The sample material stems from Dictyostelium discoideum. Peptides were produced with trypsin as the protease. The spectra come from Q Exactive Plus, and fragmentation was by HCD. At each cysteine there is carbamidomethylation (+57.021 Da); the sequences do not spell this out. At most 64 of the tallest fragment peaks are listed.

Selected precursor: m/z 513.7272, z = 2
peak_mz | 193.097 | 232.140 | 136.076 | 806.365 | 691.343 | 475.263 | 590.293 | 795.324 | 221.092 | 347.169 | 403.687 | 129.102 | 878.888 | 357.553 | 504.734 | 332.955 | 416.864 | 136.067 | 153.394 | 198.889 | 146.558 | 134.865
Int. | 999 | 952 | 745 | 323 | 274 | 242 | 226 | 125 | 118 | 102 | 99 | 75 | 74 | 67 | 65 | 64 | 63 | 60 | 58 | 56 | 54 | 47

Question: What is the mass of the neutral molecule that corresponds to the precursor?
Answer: 1025.440 Da, obtained as 2 × (m/z − 1.00728).

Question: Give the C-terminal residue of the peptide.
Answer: R, arginine.

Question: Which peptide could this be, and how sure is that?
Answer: GYDTDKDGR (confidence 99%)

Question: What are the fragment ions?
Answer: 232.140 is y2 +GR | 347.169 is y3 +D | 475.263 is y4 +K | 590.293 is y5 +D | 691.343 is y6 +T | 806.365 is y7 +D | 403.687 is y7++ | 221.092 is b2 +GY | 795.324 is b7 | 193.097 is a2 | 136.076 is imm(Y)

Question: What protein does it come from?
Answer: Calcium-binding protein A (cbpA, P42529), residues 91 to 99.

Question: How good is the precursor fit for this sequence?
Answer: The calculated m/z is 513.7280, so the error is -1.5 ppm.